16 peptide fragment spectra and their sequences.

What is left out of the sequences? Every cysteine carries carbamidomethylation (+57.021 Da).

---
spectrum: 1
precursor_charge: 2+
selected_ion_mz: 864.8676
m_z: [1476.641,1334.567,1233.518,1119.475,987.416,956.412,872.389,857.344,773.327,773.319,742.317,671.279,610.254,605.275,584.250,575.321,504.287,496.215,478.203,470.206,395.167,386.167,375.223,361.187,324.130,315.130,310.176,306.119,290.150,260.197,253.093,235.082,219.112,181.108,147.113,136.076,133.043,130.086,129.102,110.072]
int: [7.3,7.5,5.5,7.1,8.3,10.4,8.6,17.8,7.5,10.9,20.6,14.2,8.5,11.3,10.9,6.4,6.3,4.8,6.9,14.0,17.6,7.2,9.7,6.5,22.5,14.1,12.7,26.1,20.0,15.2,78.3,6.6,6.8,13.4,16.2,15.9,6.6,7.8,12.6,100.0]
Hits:
* HDAATNYVDASNCYK [confident]
Formula: C72H105N21O27S
Monoisotopic mass: 1727.7209 Da
Bond coverage: 13 of 14
Protein: Alpha-soluble NSF attachment protein (LOC118277927, A0A2H1VB03)
Explained peaks:
y1+: 147.11
y2+: 310.18
y3+: 470.21
y4+: 584.25
y5+: 671.28
y6+: 742.32
y7+: 857.34
y8+: 956.41
y9+: 1119.48
y10+: 1233.52
y11+: 1334.57
y13+: 1476.64
b2+: 253.09
b3+: 324.13
b4+: 395.17
b5+: 496.22
b6+: 610.25
b7+: 773.32
b8+: 872.39
b9+: 987.42
y1-H2O+: 129.10
y1-NH3+: 130.09
b2-H2O+: 235.08
b3-H2O+: 306.12
b5-H2O+: 478.20
immonium H: 110.07
immonium C(cam): 133.04
immonium Y: 136.08

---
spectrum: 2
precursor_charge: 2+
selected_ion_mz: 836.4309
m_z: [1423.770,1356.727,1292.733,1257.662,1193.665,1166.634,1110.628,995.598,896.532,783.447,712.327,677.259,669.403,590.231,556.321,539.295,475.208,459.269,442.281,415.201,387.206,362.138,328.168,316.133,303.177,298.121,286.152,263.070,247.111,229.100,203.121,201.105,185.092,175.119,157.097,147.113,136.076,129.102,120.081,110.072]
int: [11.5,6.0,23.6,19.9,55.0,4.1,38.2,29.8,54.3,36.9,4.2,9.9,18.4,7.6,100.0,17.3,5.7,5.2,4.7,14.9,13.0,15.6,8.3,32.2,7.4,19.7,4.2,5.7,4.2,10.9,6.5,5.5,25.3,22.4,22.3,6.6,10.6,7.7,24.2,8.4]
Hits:
* SPMVM(+15.99)DVLNIPGVQR [confident]
Formula: C71H122N20O22S2
Monoisotopic mass: 1670.8484 Da
Bond coverage: 12 of 14
Explained peaks:
y1+: 175.12
y2+: 303.18
y4+: 459.27
y5+: 556.32
y6+: 669.40
y7+: 783.45
y8+: 896.53
y9+: 995.60
y10+: 1110.63
y11+: 1257.66
y12+: 1356.73
b2+: 185.09
b3+: 316.13
b4+: 415.20
b6+: 677.26
y2-NH3+: 286.15
y5-NH3+: 539.30
y11-CH4SO+: 1193.67
y12-CH4SO+: 1292.73
y13-CH4SO+: 1423.77
b3-H2O+: 298.12
a2+: 157.10
a4+: 387.21
internal PM-CO: 201.11
internal PM: 229.10
internal VM(+15.99): 247.11
internal M(+15.99)D: 263.07
internal PMV: 328.17
internal VM(+15.99)D: 362.14
internal PMVM(+15.99): 475.21
internal PMVM(+15.99)D: 590.23

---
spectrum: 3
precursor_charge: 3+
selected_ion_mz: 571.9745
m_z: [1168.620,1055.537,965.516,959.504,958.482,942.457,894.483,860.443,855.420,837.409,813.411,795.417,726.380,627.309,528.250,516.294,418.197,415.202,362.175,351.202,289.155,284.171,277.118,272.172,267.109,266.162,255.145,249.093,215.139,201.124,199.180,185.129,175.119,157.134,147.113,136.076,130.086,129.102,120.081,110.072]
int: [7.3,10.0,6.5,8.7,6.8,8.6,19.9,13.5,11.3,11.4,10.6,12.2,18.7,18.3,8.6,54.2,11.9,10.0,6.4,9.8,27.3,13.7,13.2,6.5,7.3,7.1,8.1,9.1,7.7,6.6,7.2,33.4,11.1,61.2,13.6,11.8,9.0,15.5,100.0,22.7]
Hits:
* AIM(+15.99)TLIIEHLEESAK [fairly confident]
Formula: C75H128N18O25S
Monoisotopic mass: 1712.9019 Da
Bond coverage: 6 of 14
Explained peaks:
y1+: 147.11
y7+: 813.41
y8+: 942.46
y9+: 1055.54
y10+: 1168.62
b2+: 185.13
y1-H2O+: 129.10
y1-NH3+: 130.09
y2-NH3+: 201.12
b4-H2O+: 415.20
a2+: 157.13
internal IM(+15.99)T: 362.18
immonium H: 110.07

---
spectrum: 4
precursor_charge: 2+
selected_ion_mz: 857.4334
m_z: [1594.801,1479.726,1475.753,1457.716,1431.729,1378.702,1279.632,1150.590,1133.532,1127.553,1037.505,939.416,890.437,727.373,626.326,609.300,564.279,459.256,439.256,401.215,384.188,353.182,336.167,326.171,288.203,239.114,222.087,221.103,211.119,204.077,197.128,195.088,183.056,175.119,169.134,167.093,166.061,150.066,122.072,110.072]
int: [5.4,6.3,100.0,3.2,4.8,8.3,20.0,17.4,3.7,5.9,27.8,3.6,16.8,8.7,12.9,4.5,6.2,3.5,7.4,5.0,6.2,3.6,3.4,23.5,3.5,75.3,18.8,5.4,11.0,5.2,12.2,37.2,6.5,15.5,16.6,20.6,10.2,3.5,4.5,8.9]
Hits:
* THPVEIFYTPQPER [confident]
Formula: C79H116N20O23
Monoisotopic mass: 1712.8522 Da
Bond coverage: 10 of 13
Explained peaks:
y1+: 175.12
y3+: 401.22
y5+: 626.33
y6+: 727.37
y7+: 890.44
y8+: 1037.51
y9+: 1150.59
y10+: 1279.63
y11+: 1378.70
y12+: 1475.75
b2+: 239.11
b3+: 336.17
b5+: 564.28
y3-NH3+: 384.19
y5-NH3+: 609.30
y13-H2O+: 1594.80
b2-H2O+: 221.10
a2+: 211.12
internal PV-CO: 169.13
internal PV: 197.13
internal PVE: 326.17
internal PVEI: 439.26
immonium H: 110.07

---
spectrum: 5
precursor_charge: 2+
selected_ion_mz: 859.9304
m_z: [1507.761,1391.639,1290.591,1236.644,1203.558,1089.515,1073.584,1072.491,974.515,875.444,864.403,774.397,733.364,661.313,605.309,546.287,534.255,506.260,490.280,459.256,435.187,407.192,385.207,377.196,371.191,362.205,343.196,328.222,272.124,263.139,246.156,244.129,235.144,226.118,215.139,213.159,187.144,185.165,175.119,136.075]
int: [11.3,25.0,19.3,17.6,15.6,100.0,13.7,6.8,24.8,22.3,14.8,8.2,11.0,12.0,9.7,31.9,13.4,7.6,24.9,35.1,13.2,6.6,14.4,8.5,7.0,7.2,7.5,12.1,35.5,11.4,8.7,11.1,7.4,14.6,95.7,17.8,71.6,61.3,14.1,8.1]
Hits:
* TLITSNPQMQDLMAR [confident]
Formula: C71H123N21O24S2
Monoisotopic mass: 1717.8491 Da
Bond coverage: 12 of 14
Explained peaks:
y1+: 175.12
y2+: 246.16
y3+: 377.20
y4+: 490.28
y5+: 605.31
y6+: 733.36
y7+: 864.40
y9+: 1089.52
y10+: 1203.56
y11+: 1290.59
y12+: 1391.64
b2+: 215.14
b3+: 328.22
y9-NH3+: 1072.49
a2+: 187.14
internal PQ: 226.12

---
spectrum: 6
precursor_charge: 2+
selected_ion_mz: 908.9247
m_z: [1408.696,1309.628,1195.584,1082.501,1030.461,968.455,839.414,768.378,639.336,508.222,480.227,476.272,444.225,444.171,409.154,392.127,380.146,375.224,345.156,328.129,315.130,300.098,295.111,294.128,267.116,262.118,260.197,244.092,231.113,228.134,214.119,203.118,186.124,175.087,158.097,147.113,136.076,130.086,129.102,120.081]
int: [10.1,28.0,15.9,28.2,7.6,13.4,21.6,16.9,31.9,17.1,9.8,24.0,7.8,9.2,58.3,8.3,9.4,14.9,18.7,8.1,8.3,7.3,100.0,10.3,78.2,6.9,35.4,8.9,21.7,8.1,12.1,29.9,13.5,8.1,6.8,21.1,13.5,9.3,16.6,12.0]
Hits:
* M(+15.99)FNVNLNEAEYTDLK [confident]
Formula: C79H121N19O28S
Monoisotopic mass: 1815.8349 Da
Bond coverage: 13 of 14
Explained peaks:
y1+: 147.11
y2+: 260.20
y3+: 375.22
y4+: 476.27
y5+: 639.34
y6+: 768.38
y7+: 839.41
y8+: 968.46
y9+: 1082.50
y10+: 1195.58
y11+: 1309.63
y12+: 1408.70
b2+: 295.11
b3+: 409.15
b4+: 508.22
y1-H2O+: 129.10
y1-NH3+: 130.09
b2-CH4SO+: 231.11
b3-CH4SO+: 345.16
b3-NH3+: 392.13
b4-CH4SO+: 444.23
a2+: 267.12
a4+: 480.23
internal NV-CO: 186.12
internal NV: 214.12
internal NL: 228.13
internal NE: 244.09
internal FN: 262.12
internal NEA: 315.13
internal YTD: 380.15
internal NEAE: 444.17
immonium F: 120.08
immonium Y: 136.08

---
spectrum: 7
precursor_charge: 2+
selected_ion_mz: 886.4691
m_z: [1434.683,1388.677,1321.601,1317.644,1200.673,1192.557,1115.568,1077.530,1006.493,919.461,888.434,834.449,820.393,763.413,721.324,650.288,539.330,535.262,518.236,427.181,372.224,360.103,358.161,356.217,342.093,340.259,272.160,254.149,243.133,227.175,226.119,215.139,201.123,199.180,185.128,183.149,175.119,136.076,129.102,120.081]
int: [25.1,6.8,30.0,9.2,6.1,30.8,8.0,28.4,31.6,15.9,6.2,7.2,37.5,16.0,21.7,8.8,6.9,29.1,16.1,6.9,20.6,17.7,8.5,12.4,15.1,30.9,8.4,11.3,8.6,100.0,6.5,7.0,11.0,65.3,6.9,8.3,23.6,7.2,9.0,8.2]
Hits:
* EDDIVGPVIAPFFPQK [fairly confident]
Formula: C84H126N18O24
Monoisotopic mass: 1770.9192 Da
Bond coverage: 5 of 15
Explained peaks:
y3+: 372.22
y6+: 763.41
y7+: 834.45
y11+: 1200.67
b3+: 360.10
y1-H2O+: 129.10
b3-H2O+: 342.09
immonium F: 120.08

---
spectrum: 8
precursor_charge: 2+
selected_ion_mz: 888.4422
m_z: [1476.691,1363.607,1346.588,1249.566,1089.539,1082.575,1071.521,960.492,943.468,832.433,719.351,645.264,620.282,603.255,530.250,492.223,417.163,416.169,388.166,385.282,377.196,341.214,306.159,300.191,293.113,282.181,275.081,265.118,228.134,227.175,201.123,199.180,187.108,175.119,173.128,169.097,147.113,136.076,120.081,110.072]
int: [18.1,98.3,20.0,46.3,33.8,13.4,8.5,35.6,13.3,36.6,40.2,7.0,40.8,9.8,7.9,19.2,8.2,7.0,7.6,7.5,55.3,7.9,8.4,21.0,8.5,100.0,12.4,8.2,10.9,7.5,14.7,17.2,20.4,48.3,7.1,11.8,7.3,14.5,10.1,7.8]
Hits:
* VSLINCEQLVQDAMR [confident]
Formula: C73H126N22O25S2
Monoisotopic mass: 1774.8706 Da
Bond coverage: 13 of 14
Explained peaks:
y1+: 175.12
y2+: 306.16
y3+: 377.20
y4+: 492.22
y5+: 620.28
y6+: 719.35
y7+: 832.43
y8+: 960.49
y9+: 1089.54
y10+: 1249.57
y11+: 1363.61
y12+: 1476.69
b2+: 187.11
b3+: 300.19
y5-NH3+: 603.26
y8-NH3+: 943.47
y9-H2O+: 1071.52
y11-NH3+: 1346.59
b2-H2O+: 169.10
b3-H2O+: 282.18
internal SL-CO: 173.13
internal LI-CO: 199.18
internal SL: 201.12
internal LI: 227.18
internal IN: 228.13
internal NC: 275.08
internal INC: 388.17

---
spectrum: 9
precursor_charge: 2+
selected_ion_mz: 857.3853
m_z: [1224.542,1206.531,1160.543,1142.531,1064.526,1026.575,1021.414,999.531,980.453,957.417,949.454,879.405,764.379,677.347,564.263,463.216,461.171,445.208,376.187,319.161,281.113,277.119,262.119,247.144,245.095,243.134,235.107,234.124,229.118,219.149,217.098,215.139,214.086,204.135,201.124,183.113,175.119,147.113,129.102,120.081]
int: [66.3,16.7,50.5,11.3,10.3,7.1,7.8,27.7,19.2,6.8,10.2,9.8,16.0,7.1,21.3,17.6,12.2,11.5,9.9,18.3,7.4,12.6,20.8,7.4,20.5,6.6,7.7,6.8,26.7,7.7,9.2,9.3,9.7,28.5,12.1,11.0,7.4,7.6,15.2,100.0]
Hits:
* LDFNPM(+15.99)TDSLTGSDGK [confident]
Formula: C71H112N18O29S
Monoisotopic mass: 1712.7563 Da
Bond coverage: 12 of 15
Explained peaks:
y1+: 147.11
y2+: 204.14
y3+: 319.16
y5+: 463.22
y6+: 564.26
y7+: 677.35
y8+: 764.38
y9+: 879.41
y10+: 980.45
y12+: 1224.54
b2+: 229.12
b3+: 376.19
y1-H2O+: 129.10
y5-H2O+: 445.21
y12-CH4SO+: 1160.54
y12-H2O+: 1206.53
a2+: 201.12
internal LT: 215.14
internal FN-CO: 234.12
internal PM(+15.99): 245.10
internal FN: 262.12
internal PM(+15.99)TD: 461.17
immonium F: 120.08

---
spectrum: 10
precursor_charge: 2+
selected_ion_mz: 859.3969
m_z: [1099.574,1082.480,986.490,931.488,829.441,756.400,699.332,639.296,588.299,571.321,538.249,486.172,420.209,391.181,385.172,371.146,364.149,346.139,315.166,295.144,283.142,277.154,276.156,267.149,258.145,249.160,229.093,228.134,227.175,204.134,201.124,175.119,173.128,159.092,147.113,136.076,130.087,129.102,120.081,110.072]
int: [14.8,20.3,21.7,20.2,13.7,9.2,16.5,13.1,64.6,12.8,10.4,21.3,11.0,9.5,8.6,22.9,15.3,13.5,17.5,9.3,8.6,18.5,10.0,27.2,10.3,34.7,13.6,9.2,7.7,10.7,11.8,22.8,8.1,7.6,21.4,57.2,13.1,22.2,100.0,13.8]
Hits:
* FFNNIWEQTFDEK [confident]
Formula: C81H108N18O24
Monoisotopic mass: 1716.7784 Da
Bond coverage: 7 of 12
Explained peaks:
y1+: 147.11
y2+: 276.16
y3+: 391.18
y4+: 538.25
y5+: 639.30
y8+: 1082.48
b2+: 295.14
y1-H2O+: 129.10
y1-NH3+: 130.09
y2-H2O+: 258.15
a2+: 267.15
internal TFD-H2O: 346.14
internal TFD: 364.15
immonium F: 120.08
immonium W: 159.09

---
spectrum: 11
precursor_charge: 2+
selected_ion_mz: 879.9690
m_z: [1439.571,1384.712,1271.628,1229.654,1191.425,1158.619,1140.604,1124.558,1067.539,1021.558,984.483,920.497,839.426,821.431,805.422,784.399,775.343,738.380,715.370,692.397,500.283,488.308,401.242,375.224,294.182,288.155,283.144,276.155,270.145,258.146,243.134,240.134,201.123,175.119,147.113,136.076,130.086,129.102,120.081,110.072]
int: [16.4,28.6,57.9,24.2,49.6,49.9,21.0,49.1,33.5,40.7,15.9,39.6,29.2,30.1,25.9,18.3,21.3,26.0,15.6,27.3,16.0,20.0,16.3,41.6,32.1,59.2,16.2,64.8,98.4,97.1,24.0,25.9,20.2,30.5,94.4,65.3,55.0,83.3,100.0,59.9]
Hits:
* SSILEAHTVEGFLVEK [confident]
Formula: C79H127N19O26
Monoisotopic mass: 1757.9200 Da
Bond coverage: 12 of 15
Explained peaks:
y1+: 147.11
y2+: 276.16
y3+: 375.22
y4+: 488.31
y6+: 692.40
y9+: 1021.56
y10+: 1158.62
y11+: 1229.65
b3+: 288.16
b4+: 401.24
b7+: 738.38
b8+: 839.43
b10+: 1067.54
b11+: 1124.56
b12+: 1271.63
b13+: 1384.71
y1-H2O+: 129.10
y1-NH3+: 130.09
y2-H2O+: 258.15
y10-H2O+: 1140.60
b3-H2O+: 270.15
internal SI: 201.12
internal LE: 243.13
immonium H: 110.07
immonium F: 120.08

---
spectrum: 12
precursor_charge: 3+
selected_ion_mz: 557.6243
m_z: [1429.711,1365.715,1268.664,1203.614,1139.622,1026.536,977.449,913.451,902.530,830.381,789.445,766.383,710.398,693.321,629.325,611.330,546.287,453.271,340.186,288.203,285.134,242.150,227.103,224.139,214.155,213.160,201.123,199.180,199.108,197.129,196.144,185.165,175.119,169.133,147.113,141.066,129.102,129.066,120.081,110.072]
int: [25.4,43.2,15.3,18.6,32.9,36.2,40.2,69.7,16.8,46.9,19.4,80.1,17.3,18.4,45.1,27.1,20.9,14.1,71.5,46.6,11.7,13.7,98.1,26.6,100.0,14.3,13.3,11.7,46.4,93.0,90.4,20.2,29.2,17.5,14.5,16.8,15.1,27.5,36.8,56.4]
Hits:
* QLPELLFHM(+15.99)EELR [confident]
Formula: C75H119N19O22S
Monoisotopic mass: 1669.8498 Da
Bond coverage: 8 of 12
Explained peaks:
y1+: 175.12
y2+: 288.20
y4+: 546.29
y5+: 693.32
y6+: 830.38
y7+: 977.45
y9+: 1203.61
y11+: 1429.71
b2+: 242.15
y5-CH4SO+: 629.33
y6-CH4SO+: 766.38
y7-CH4SO+: 913.45
y8-CH4SO+: 1026.54
y9-CH4SO+: 1139.62
y10-CH4SO+: 1268.66
y11-CH4SO+: 1365.72
b2-H2O+: 224.14
a2+: 214.16
internal LPE: 340.19
internal LPEL: 453.27
immonium H: 110.07
immonium F: 120.08

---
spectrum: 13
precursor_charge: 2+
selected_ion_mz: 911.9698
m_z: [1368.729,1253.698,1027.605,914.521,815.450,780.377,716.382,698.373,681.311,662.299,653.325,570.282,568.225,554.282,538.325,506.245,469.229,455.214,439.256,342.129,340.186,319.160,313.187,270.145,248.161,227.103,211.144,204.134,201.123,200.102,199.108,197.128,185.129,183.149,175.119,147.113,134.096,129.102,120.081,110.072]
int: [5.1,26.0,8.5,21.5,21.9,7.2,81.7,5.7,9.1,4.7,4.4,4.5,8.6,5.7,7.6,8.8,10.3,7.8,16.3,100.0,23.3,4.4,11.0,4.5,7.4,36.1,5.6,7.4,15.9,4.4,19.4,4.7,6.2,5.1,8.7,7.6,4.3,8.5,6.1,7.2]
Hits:
* DLPEDPEIVVPIEETK [confident]
Formula: C81H131N17O30
Monoisotopic mass: 1821.9248 Da
Bond coverage: 9 of 15
Explained peaks:
y1+: 147.11
y2+: 248.16
y4+: 506.25
y6+: 716.38
y7+: 815.45
y8+: 914.52
y9+: 1027.61
y11+: 1253.70
y12+: 1368.73
b4+: 455.21
y1-H2O+: 129.10
y6-H2O+: 698.37
a2+: 201.12
internal LPE: 340.19
internal PED: 342.13
internal PEIV: 439.26
internal PIEE: 469.23
internal PEIVV: 538.33
internal PEDPE: 568.23
internal PEDPEI: 681.31

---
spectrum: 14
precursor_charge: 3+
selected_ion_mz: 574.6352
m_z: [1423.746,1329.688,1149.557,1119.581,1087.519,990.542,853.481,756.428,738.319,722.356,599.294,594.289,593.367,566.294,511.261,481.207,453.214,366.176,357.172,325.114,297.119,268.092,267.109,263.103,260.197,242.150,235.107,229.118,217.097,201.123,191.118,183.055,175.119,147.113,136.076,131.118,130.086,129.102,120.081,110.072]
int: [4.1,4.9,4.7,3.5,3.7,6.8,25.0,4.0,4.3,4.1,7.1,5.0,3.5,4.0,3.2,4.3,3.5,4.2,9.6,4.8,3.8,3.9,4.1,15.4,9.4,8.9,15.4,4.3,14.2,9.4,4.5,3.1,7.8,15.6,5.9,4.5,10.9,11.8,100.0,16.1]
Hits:
* FDLQVEHPYGYLLK [confident]
Formula: C83H120N18O22
Monoisotopic mass: 1720.8825 Da
Bond coverage: 8 of 13
Explained peaks:
y1+: 147.11
y2+: 260.20
y5+: 593.37
y6+: 756.43
y7+: 853.48
y8+: 990.54
y9+: 1119.58
b2+: 263.10
y1-H2O+: 129.10
y1-NH3+: 130.09
y11-NH3+: 1329.69
a2+: 235.11
internal DL-CO: 201.12
internal DL: 229.12
internal LQ: 242.15
internal EH: 267.11
internal VEH: 366.18
internal PYGY: 481.21
internal PYGYL: 594.29
immonium H: 110.07
immonium F: 120.08
immonium Y: 136.08

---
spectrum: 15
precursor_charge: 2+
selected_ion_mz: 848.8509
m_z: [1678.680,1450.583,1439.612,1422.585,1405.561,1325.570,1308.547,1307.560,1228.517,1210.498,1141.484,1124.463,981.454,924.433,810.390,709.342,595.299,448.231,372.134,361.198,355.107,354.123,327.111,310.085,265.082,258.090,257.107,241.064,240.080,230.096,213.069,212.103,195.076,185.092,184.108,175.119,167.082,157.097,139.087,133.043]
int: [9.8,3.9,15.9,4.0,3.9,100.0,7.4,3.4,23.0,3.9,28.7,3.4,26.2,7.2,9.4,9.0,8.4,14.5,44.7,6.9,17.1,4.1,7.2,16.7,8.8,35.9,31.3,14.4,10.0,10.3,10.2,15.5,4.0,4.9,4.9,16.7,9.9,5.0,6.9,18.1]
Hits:
* CPNPSCGNTNFSWR [confident]
Formula: C70H101N23O23S2
Monoisotopic mass: 1695.6882 Da
Bond coverage: 12 of 13
Explained peaks:
y1+: 175.12
y2+: 361.20
y3+: 448.23
y4+: 595.30
y5+: 709.34
y6+: 810.39
y7+: 924.43
y8+: 981.45
y9+: 1141.48
y10+: 1228.52
y11+: 1325.57
y12+: 1439.61
b2+: 258.09
b3+: 372.13
y9-NH3+: 1124.46
y10-H2O+: 1210.50
y11-H2O+: 1307.56
y11-NH3+: 1308.55
y12-NH3+: 1422.59
b2-H2O+: 240.08
b3-H2O+: 354.12
b3-NH3+: 355.11
a1+: 133.04
a2+: 230.10
internal PS-CO: 157.10
internal PS-H2O: 167.08
internal PN-CO: 184.11
internal PS: 185.09
internal PN: 212.10

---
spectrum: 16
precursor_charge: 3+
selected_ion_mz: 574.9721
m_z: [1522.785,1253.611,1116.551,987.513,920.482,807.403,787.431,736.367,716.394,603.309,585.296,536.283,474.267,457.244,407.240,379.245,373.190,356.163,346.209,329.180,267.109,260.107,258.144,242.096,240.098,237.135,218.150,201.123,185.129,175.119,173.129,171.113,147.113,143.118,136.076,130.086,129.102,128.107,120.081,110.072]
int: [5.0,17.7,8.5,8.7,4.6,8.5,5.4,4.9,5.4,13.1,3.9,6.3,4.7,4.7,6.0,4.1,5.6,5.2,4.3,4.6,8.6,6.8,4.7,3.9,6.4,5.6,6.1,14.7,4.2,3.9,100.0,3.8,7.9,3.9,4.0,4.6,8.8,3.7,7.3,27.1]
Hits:
* SLGLVHEAEAIEQQAK [confident]
Formula: C74H123N21O26
Monoisotopic mass: 1721.8948 Da
Bond coverage: 12 of 15
Protein: Far upstream element-binding protein 3 isoform X1 (LOC118277075, A0A9R0ERN0)
Explained peaks:
y1+: 147.11
y2+: 218.15
y3+: 346.21
y4+: 474.27
y5+: 603.31
y6+: 716.39
y7+: 787.43
y9+: 987.51
y10+: 1116.55
y11+: 1253.61
y14+: 1522.79
b2+: 201.12
b3+: 258.14
y1-H2O+: 129.10
y1-NH3+: 130.09
y3-NH3+: 329.18
y4-NH3+: 457.24
y5-H2O+: 585.30
a2+: 173.13
internal LG-CO: 143.12
internal LG: 171.11
internal AI: 185.13
internal VH: 237.14
internal HE: 267.11
internal GLVH: 407.24
immonium H: 110.07

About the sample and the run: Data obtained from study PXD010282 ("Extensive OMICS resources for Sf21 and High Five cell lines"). Species listed for the study: Spodoptera frugiperda and Trichoplusia ni. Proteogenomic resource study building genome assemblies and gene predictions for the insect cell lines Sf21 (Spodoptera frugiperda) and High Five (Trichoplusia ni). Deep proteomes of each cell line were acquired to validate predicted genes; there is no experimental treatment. Enzyme: trypsin. The peak lists were processed by MaxQuant, which moves fragments of known charge to their 1+ m/z.